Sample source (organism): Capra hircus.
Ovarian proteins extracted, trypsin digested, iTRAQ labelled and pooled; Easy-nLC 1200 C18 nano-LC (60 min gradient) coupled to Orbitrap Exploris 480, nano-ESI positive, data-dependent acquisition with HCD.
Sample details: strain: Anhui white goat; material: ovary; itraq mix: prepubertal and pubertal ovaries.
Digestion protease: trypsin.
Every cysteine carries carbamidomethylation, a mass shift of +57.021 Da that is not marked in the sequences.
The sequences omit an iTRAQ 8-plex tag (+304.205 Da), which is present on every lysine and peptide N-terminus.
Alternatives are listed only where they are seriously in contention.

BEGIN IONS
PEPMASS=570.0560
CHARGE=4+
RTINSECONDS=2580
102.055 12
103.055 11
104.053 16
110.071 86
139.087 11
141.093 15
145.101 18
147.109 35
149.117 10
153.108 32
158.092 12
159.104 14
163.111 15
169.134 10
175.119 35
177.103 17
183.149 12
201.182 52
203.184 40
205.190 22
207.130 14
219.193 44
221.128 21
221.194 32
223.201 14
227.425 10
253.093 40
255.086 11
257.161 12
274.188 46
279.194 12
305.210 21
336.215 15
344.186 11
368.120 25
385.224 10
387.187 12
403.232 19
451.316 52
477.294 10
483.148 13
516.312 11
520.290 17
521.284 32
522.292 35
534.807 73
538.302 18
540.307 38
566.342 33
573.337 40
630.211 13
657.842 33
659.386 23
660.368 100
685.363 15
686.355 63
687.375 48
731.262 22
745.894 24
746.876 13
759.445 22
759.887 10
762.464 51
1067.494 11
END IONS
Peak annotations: 102.055 -> immonium E, 104.053 -> immonium M, 158.092 -> y1-NH3, 175.119 -> y1, 257.161 -> y2-NH3, 274.188 -> y2, 305.210 -> intact tag, 385.224 -> y3-H2O, 387.187 -> int. SGLE, 403.232 -> y3, 477.294 -> b3^2+, 516.312 -> y4, 521.284 -> b2, 534.807 -> b4^2+, 573.337 -> y5, 657.842 -> b6^2+, 660.368 -> y6, 686.355 -> b7^2+, 759.445 -> y7, 759.887 -> b8^2+
Peptide: TDKDMDGFVSGLEVR
Confidence in the match: 99%
Not ruled out: none found
PTMs: only the fixed ones
Formula: C84[13C]14H161N25[15N]2O32S
Monoisotopic mass: 2276.1932 Da
Intensity explained: 35%
Backbone bonds with an ion: 12 of 14
Protein: Epidermal growth factor receptor substrate 15 (EPS15, A0A452ELX7)
Residues whose order the peaks leave open: T1-D2, M5-D6